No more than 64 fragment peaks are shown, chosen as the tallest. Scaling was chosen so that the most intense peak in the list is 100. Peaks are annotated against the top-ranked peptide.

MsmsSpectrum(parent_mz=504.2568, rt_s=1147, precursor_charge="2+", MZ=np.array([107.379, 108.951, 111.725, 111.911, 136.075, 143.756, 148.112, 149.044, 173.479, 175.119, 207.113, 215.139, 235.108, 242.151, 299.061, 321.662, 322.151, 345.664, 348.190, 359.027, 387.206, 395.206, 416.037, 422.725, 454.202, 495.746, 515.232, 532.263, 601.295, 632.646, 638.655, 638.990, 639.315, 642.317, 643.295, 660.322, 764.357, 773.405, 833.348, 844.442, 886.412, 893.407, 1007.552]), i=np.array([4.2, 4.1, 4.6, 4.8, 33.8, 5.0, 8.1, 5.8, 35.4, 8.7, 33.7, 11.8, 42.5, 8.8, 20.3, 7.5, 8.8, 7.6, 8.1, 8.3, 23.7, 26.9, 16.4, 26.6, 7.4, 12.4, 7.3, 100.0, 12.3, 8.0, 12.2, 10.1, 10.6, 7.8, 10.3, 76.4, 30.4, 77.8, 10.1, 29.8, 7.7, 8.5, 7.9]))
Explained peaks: 175.119 y1+; 395.206 y3+; 532.263 y4+; 660.322 y5+; 773.405 y6+; 387.206 y6++; 844.442 y7+; 422.725 y7++; 235.108 b2+; 348.190 b3+; 515.232 y4-NH3+; 643.295 y5-NH3+; 322.151 y5-NH3++; 207.113 a2+; 495.746 precursor-NH3++; 242.151 internal LQ; 136.075 immonium Y
Interpretation: YALQHGYR
Probability: 99%
Modified residues: none
Chemical formula: C46H66N14O12
Mass error: +0.6 ppm
Explained intensity: 66%
Bond coverage: 6 of 7
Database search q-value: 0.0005
Protein: Glucose 1-dehydrogenase (SJAG_02010, B6JZH0)
Position in protein: 45-52
Protein's organism: Schizosaccharomyces japonicus
Order not shown by the fragments: G6-Y7

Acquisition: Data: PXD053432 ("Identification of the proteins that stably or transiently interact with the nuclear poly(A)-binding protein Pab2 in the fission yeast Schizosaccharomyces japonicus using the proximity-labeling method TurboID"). The biological material was derived from Schizosaccharomyces japonicus. The sample: material: vegetative cells; genotype: parental strain (untagged); treatment: no bait (parental control); extract: streptavidin enrichment of biotinylated proteins. Peptides were generated by digestion with trypsin. Tandem mass spectra were obtained on Orbitrap Fusion by means of HCD fragmentation.